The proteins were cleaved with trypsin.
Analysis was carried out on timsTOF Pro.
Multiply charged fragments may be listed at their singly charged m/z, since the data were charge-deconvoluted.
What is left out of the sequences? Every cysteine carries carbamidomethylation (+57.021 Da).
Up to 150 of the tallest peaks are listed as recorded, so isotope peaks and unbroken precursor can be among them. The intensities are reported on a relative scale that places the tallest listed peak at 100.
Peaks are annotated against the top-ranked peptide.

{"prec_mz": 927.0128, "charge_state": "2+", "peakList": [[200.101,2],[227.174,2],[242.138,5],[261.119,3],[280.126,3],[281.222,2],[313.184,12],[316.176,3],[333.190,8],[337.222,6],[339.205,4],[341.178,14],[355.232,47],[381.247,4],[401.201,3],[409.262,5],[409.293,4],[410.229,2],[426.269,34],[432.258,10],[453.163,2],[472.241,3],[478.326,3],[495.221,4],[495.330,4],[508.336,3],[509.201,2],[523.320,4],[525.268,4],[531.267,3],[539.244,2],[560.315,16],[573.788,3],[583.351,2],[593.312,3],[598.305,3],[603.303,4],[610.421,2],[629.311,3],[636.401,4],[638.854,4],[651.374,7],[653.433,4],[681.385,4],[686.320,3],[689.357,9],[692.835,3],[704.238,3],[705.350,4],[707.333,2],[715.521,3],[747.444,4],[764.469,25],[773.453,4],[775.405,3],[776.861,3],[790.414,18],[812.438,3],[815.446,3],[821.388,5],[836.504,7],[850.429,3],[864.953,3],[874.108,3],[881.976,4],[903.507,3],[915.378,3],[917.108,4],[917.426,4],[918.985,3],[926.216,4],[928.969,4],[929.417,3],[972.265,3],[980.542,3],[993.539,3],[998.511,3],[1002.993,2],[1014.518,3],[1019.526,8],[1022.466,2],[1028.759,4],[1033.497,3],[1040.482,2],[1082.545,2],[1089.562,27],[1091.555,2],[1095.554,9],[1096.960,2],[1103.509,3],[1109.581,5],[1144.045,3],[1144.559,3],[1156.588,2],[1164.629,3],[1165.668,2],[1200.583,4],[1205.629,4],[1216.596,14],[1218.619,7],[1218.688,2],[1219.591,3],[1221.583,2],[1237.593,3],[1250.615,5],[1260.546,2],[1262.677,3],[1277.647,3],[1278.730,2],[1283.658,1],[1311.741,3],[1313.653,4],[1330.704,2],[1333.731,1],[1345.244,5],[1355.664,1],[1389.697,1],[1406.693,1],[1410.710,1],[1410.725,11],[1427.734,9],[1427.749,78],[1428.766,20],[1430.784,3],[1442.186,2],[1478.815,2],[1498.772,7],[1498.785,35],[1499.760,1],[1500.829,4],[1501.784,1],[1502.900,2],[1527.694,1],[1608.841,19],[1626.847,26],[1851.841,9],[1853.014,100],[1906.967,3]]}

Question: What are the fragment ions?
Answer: [(1853.014, "precursor"), (1427.749, "y12"), (355.232, "b3"), (1498.785, "y13"), (426.269, "b4"), (1089.562, "y9"), (1626.847, "y14"), (764.469, "b7"), (1608.841, "y14-H2O"), (790.414, "y6"), (560.315, "y4"), (313.184, "int(LQA)"), (1410.725, "y12-NH3"), (432.258, "y3"), (689.357, "y5"), (333.190, "y2"), (337.222, "b3-H2O"), (1313.653, "y11-NH3"), (636.401, "b6"), (747.444, "b7-NH3"), (523.320, "b5"), (1200.583, "y10-NH3"), (401.201, "int(ADLT)"), (472.241, "int(LTEQ)"), (200.101, "int(QA)"), (227.174, "b2"), (1330.704, "y11")]

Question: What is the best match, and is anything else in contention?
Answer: {"LLQAPLQADLTEQVWK": "99%"}

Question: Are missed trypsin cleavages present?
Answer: No.

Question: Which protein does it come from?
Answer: Scavenger receptor class A member 5 (Scara5, Q8K299), residues 112 to 127.